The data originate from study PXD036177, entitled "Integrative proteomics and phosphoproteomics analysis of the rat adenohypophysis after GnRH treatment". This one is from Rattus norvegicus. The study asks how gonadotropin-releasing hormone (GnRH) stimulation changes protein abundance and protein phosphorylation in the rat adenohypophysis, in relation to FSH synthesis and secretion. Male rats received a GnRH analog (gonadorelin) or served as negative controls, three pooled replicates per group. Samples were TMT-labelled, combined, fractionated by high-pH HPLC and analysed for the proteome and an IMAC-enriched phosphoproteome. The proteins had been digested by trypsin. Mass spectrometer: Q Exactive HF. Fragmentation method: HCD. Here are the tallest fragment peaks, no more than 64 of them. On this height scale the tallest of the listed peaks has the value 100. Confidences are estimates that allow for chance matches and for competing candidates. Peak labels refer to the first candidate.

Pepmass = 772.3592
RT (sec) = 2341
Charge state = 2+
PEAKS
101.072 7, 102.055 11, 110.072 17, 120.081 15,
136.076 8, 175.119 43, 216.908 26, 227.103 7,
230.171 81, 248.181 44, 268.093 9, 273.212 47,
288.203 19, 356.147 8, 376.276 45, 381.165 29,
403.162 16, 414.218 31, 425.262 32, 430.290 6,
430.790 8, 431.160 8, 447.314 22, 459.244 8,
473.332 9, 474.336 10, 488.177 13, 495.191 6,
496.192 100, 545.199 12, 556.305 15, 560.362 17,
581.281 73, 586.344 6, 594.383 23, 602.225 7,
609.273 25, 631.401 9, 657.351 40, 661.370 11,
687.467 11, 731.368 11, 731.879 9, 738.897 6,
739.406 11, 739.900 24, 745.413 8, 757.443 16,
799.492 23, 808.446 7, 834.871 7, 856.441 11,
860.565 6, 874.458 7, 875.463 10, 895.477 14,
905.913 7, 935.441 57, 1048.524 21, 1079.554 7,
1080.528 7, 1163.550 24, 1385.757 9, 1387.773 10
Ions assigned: 175.12 [y1] | 288.20 [y2] | 425.26 [y3] | 556.31 [y4] | 657.35 [y5] | 935.44 [y7] | 1048.52 [y8] | 1163.55 [y9] | 381.17 [b1] | 496.19 [b2] | 609.27 [b3] | 581.28 [a3] | 110.07 [imm H] | 136.08 [imm Y] | 230.17 [cleaved tag]
First choice: [TMT6plex]-C[Trioxidation]DIYDTMHLR
Probability: 90%
Chemical formula: C61[13C]4H103N16[15N]O22S2 | Precursor error: +1.9 ppm | Cleavages seen: 8 of 9 | Protein: NADH dehydrogenase [ubiquinone] 1 alpha subcomplex subunit 9, mitochondrial (Ndufa9, Q5BK63) | Organism: Rattus norvegicus | Measured neutral mass: 1542.704 Da